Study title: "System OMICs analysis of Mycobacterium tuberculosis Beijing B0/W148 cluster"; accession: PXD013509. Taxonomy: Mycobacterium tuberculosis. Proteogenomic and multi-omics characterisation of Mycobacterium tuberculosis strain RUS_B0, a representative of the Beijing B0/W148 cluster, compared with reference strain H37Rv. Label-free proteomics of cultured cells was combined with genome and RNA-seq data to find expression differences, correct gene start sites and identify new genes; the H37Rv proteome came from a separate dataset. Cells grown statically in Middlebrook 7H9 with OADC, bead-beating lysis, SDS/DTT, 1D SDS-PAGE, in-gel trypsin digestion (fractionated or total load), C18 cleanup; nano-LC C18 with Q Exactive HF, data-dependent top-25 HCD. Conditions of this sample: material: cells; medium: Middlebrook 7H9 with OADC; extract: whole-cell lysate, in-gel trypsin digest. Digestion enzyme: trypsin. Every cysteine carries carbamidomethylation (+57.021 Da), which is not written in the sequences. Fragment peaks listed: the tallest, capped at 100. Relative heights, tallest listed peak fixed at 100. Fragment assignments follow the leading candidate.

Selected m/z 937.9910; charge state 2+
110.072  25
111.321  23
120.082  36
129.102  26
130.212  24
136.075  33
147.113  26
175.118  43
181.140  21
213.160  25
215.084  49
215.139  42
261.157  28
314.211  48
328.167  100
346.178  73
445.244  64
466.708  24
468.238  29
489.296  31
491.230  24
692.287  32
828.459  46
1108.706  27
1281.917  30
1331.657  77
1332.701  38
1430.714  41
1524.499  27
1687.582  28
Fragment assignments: 129.10 is y1-18; 147.11 is y1; 215.08 is b2-18; 215.14 is internal-TI; 328.17 is b3-18; 346.18 is b3; 445.24 is b4; 468.24 is internal-PLEQ; 489.30 is y4; 1331.66 is y12; 1430.71 is y13
Sequences that fit:
1. MTIVVSAEDTPLEQITK	90%
Chemical formula: C81H139N19O29S
Explained intensity: 49%
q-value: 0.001
Residues whose order the peaks leave open: M1-I3, S6-E13, Q14-T16